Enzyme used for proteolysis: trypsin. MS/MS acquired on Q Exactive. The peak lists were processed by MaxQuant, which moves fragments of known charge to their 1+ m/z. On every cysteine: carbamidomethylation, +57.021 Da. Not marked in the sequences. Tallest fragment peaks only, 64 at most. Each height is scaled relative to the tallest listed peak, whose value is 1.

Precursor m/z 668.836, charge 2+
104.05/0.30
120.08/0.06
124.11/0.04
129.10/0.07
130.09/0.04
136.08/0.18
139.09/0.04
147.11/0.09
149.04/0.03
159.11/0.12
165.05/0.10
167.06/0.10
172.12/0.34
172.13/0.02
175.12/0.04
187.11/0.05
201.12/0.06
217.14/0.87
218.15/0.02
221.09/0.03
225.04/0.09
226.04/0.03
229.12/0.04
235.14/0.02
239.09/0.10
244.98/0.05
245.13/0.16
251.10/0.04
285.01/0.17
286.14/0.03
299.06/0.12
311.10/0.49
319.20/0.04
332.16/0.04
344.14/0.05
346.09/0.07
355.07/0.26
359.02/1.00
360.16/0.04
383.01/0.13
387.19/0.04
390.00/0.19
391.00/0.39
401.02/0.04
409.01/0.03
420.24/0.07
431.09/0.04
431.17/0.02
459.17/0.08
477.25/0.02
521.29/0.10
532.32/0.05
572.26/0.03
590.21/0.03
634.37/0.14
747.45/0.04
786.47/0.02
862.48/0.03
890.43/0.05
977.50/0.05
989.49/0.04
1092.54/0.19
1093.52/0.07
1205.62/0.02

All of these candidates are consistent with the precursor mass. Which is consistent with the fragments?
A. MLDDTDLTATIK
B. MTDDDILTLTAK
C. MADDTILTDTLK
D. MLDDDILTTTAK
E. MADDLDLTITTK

Result: D, MLDDDILTTTAK. Matching b and y ions: 7 for A, 4 for B, 2 for C, 14 for D and 2 for E.

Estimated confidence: very high, 99%
Fragment annotation: y1 147.11; y2 218.15; y3 319.20; y4 420.24; y5 521.29; y6 634.37; y7 747.45; y8 862.48; y9 977.50; y10 1092.54; y11 1205.62; b2 245.13; b3 360.16; b5 590.21; y1-H2O 129.10; y1-NH3 130.09; y2-NH3 201.12; a2 217.14; a3 332.16; LDD internal 344.14; DDD internal 346.09; LDDD internal 459.17; imm(M) 104.05